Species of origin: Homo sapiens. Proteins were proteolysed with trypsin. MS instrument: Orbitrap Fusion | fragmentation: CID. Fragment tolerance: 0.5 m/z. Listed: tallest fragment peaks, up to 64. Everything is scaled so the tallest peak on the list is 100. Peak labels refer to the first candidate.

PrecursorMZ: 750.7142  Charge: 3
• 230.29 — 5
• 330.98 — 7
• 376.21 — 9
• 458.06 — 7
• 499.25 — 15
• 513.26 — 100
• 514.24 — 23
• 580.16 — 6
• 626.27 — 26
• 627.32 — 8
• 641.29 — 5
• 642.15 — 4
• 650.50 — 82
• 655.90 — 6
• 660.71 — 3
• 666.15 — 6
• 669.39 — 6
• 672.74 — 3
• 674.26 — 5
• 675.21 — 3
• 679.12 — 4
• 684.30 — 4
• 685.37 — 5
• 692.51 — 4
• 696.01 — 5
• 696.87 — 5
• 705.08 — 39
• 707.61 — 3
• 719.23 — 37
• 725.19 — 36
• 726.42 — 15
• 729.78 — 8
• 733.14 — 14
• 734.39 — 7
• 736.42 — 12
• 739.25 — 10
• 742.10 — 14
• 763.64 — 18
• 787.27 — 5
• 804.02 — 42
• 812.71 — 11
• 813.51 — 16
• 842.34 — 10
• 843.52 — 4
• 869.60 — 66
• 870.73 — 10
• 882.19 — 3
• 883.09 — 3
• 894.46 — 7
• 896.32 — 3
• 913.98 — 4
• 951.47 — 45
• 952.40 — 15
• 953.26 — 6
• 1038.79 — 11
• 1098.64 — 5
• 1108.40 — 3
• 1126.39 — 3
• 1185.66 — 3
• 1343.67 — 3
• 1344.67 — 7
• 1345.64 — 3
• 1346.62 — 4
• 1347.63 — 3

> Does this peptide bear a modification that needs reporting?
Yes, the peptide carries a TMT 6/10/11-plex tag on the N-terminus, carbamidomethylation on C9 and acetylation on K17.

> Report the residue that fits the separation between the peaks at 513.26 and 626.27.
Difference 113.01, in line with leucine or isoleucine (L/I) (residue mass 113.08).

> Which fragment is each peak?
513.26 (y4), 626.27 (y5 +L), 842.34 (y7 +SE), 650.50 (y11^2), 763.64 (y13^2 +PE), 330.98 (b1 +(tmt)-T), 499.25 (b3 +PA), 725.19 (b5 +PE), 951.47 (b7 +PE), 669.39 (b10^2 +PC(cam)E), 705.08 (b11^2 +A), 812.71 (b13^2 +SE), 869.60 (b14^2 +L), 1038.79 (b17^2 +PAK(ac)), 896.32 (y8-NH3), 739.25 (b12-H2O^2), 804.02 (b13-H2O^2), 514.24 (y4 isotope), 627.32 (y5 isotope), 843.52 (y7 isotope), 952.40 (b7 isotope)

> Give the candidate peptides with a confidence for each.
(tmt)-TPAPEPEPC(cam)EASELPAK(ac)R (near certain, 99%)

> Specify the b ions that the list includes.
b1, b3, b5, b7, b10, b11, b13, b14 and b17.

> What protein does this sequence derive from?
Cip1-interacting zinc finger protein (CIZ1, Q9ULV3), residues 244 to 261.

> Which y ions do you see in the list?
y4, y5, y7, y11 and y13.